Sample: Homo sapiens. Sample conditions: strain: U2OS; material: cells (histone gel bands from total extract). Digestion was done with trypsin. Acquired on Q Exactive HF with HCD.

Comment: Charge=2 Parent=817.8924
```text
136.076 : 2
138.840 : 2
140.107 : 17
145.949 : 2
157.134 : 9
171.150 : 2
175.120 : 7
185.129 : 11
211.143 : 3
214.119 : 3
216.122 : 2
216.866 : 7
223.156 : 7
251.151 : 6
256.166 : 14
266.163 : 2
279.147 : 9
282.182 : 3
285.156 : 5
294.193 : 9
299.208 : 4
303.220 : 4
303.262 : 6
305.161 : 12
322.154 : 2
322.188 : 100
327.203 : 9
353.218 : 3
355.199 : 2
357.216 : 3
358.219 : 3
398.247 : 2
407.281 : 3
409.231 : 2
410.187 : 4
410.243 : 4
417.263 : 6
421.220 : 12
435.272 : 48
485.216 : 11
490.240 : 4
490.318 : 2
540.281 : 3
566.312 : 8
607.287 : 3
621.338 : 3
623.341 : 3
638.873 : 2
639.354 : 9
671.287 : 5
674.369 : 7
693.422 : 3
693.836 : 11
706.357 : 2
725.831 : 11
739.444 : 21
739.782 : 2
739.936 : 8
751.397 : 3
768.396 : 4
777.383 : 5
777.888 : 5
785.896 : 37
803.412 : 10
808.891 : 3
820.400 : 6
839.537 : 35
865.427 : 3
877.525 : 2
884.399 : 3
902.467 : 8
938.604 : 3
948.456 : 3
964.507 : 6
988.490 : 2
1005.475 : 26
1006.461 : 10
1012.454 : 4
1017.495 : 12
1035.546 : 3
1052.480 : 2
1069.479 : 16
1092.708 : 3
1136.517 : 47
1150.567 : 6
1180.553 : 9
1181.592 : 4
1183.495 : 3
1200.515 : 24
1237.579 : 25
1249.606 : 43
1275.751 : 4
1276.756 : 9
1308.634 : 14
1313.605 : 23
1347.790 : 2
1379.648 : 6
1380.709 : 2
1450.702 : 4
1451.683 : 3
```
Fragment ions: y(1) = 175.120; y(2) = 322.154; y(3) = 485.216; y(5) = 671.287; y(7) = 884.399; y(8) = 1012.454; y(9) = 1069.479; y(10) = 1200.515; y(12) 2+ = 725.831; b(2) = 322.188; b(3) = 435.272; b(4) = 566.312; b(5) = 623.341; b(6) = 751.397; b(7) = 865.427; b(8) = 964.507; b(9) = 1035.546; b(10) = 1150.567; y(3)-CH4SO = 421.220; y(5)-CH4SO = 607.287; y(6)-CH4SO = 706.357; y(7)-CH4SO = 820.400; y(8)-CH4SO = 948.456; y(9)-CH4SO = 1005.475; y(10)-CH4SO = 1136.517; y(10)-NH3 = 1183.495; y(11)-CH4SO = 1249.606; y(12)-CH4SO 2+ = 693.836; b(2)-NH3 = 305.161; b(3)-H2O = 417.263; a(1) = 157.134; a(2) = 294.193; a(3) = 407.281; p-CH4SO 2+ = 785.896; p-H2O 2+ = 808.891; internal-NVA = 285.156; imm Y = 136.076
Possible sequences:
* K[+56.0262]HIMGQNVADYM[+15.9949]R (good)
Monoisotopic mass: 1633.7705 Da; Error: -0.1 ppm; Explained intensity: 55%; Species: Homo sapiens